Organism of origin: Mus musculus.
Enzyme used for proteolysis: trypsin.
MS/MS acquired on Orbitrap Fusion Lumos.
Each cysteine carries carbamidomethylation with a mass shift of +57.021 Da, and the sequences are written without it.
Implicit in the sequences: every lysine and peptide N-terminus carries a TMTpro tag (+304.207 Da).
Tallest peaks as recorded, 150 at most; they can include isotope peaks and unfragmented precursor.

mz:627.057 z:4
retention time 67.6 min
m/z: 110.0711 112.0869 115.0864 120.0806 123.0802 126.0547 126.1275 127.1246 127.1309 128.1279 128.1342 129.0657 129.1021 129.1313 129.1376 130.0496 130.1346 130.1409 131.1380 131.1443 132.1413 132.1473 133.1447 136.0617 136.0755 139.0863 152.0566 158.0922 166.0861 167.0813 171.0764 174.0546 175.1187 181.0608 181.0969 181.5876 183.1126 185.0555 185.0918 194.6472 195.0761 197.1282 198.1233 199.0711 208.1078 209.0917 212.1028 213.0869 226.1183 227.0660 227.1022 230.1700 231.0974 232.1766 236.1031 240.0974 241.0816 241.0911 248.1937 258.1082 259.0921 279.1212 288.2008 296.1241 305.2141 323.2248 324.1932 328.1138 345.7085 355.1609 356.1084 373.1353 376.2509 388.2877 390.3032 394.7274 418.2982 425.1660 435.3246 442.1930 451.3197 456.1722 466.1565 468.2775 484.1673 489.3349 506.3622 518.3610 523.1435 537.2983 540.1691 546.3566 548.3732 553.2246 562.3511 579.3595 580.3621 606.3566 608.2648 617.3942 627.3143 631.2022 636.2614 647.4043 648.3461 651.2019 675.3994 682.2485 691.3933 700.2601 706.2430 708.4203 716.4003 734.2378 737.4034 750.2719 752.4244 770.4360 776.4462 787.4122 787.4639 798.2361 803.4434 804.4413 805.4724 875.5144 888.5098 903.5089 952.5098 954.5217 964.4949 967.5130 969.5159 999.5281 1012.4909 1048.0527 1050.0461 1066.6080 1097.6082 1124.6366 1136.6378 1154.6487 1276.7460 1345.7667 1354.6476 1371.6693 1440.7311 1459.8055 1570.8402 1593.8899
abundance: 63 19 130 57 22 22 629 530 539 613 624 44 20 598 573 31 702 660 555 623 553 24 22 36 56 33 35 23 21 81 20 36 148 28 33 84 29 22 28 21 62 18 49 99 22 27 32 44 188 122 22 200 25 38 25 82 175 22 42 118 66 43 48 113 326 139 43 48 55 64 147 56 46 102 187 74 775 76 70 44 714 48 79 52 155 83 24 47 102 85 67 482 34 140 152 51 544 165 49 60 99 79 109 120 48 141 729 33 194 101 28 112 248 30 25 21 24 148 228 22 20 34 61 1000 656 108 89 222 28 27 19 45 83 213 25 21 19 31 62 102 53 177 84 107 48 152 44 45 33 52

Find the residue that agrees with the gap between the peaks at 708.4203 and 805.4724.
Gap: 97.0521 | Match: proline (P) | Residue mass: 97.0528

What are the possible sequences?
LQEEVPS(ph)EEQM(ox)PQEK
Confidence in the match: 99%

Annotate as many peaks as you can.
451.3197: y1
580.3621: y2
708.4203: y3
805.4724: y4
952.5098: y5
418.2982: b1
546.3566: b2
675.3994: b3
804.4413: b4
903.5089: b5
562.3511: y2-H2O
691.3933: y3-NH3
345.7085: y3-H2O^2
787.4639: y4-H2O
394.7274: y4-NH3^2
888.5098: y5-CH4SO
787.4122: b4-NH3
390.3032: a1
518.3610: a2
647.4043: a3
776.4462: a4
875.5144: a5
197.1282: internal-VP
198.1233: internal-PQ-CO
226.1183: internal-PQ
231.0974: internal-EE-CO
240.0974: internal-QE-H2O
241.0816: internal-EE-H2O
258.1082: internal-QE
259.0921: internal-EE
355.1609: internal-PQE
523.1435: internal-PS(ph)EE
651.2019: internal-PS(ph)EEQ
798.2361: internal-PS(ph)EEQM(ox)
305.2141: cleaved tag
126.1275: reporter ion
127.1246: reporter ion
127.1309: reporter ion
128.1279: reporter ion
128.1342: reporter ion
129.1313: reporter ion
129.1376: reporter ion
130.1346: reporter ion
130.1409: reporter ion
131.1380: reporter ion
131.1443: reporter ion
132.1413: reporter ion
132.1473: reporter ion
133.1447: reporter ion

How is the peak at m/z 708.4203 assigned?
Peak m/z 708.4203 -> y3: the last 3 residues (QEK), charge 1+.

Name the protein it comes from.
Golgi membrane protein 1 (Golm1, Q91XA2), residues 207 to 221.

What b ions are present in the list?
b1, b2, b3, b4 and b5.

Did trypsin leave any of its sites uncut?
There are none.